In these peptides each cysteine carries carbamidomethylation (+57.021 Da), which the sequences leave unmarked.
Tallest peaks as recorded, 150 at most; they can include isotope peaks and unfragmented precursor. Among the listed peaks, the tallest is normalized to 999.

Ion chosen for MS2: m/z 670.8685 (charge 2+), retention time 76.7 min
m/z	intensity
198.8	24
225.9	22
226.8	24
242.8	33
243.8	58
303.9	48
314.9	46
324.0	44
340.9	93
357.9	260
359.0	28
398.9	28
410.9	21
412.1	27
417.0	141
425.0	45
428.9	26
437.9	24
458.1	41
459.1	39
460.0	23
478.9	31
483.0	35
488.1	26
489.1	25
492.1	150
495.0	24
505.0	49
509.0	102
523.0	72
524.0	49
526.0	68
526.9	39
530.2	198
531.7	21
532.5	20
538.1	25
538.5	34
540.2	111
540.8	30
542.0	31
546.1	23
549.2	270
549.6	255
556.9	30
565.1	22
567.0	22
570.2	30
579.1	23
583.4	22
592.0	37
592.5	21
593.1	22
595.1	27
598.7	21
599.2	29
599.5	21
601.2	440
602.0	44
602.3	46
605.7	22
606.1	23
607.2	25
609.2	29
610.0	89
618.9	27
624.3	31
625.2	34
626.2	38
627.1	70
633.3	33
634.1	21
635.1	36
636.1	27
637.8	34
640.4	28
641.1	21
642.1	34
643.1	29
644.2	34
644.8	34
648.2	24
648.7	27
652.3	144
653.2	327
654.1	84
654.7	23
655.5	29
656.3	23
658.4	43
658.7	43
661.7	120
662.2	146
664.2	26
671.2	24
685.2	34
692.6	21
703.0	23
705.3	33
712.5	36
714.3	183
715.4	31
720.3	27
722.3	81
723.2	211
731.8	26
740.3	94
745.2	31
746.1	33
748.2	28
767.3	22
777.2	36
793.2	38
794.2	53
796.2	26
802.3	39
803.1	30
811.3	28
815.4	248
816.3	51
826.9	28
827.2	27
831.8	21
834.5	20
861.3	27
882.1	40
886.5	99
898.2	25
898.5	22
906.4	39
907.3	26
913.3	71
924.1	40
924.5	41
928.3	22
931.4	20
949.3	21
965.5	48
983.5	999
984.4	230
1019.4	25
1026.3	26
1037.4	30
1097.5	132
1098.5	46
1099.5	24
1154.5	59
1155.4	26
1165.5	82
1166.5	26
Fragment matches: 340.9 -> b3-NH3+; 357.9 -> b3+ or y6++; 417.0 -> y3+; 492.1 -> y9++; 509.0 -> b5-NH3+; 526.0 -> b5+; 530.2 -> y4+; 540.2 -> y10-H2O++; 549.2 -> y10++; 601.2 -> y5+; 602.0 -> y5+ isotope; 609.2 -> b6-H2O+; 627.1 -> b6+; 661.7 -> precursor-H2O++; 714.3 -> y6+; 715.4 -> y6+ isotope; 722.3 -> b7-H2O+; 723.2 -> b7-NH3+; 740.3 -> b7+; 794.2 -> b8-NH3+; 811.3 -> b8+; 815.4 -> y7+; 816.3 -> y7+ isotope; 886.5 -> y8+; 906.4 -> b9-H2O+; 983.5 -> y9+; 984.4 -> y9+ isotope; 1019.4 -> b10-H2O+; 1037.4 -> b10+; 1097.5 -> y10+; 1098.5 -> y10+ isotope; 1154.5 -> y11+; 1155.4 -> y11+ isotope
Best candidate: WGNPATIALLER
Confidence: very strong
Modified residues: none | Formula: C61H97N17O17 | Theoretical neutral mass: 1339.7248 Da | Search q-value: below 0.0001

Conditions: Derived from Rhizobium cf. leguminosarum. Proteins were proteolysed with trypsin. The fragmentation method was CID, and the measurements were made on LTQ Orbitrap Elite. Low-resolution MS/MS; allow 0.5 m/z on fragment masses.